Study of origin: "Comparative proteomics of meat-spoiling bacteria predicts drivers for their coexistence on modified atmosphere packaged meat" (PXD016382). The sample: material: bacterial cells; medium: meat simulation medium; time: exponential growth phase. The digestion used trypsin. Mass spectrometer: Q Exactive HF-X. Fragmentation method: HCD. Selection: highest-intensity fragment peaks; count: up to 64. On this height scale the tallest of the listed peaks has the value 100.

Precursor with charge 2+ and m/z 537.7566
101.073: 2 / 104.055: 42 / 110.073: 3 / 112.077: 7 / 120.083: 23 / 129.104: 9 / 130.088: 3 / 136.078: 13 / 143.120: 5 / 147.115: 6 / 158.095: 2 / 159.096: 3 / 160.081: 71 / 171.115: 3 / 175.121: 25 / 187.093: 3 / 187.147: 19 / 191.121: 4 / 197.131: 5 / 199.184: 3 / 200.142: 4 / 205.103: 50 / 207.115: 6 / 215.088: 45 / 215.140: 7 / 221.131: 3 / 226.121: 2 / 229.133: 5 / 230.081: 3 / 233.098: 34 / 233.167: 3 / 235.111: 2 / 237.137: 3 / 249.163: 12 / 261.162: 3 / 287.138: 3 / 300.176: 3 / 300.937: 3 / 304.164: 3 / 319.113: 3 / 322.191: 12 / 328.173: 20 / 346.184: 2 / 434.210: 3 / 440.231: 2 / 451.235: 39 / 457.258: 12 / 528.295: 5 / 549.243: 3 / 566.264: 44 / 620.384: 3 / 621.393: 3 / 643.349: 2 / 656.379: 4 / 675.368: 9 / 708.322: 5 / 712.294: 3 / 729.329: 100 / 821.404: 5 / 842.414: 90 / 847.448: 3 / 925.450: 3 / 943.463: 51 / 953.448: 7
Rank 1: MTLYDFER (high)
Chemical formula: C48H71N11O15S
Calculated mass: 1073.4852 Da
Bond coverage: 7 of 7
Peak identities: y5 729.329; y6 842.414; y7 943.463; a2 205.103; b2-H2O 215.088; y4 566.264; imm(M) 104.055; y3 451.235; b2 233.098; y1 175.121; imm(F) 120.083; b3-H2O 328.173; internal-TL-CO 187.147; imm(Y) 136.078; internal-TL 215.140; internal-TL-H2O 197.131; y3-NH3 434.210; y7-H2O 925.450; y2 304.164; y2-NH3 287.138; y4-NH3 549.243; y1-NH3 158.095; b3 346.184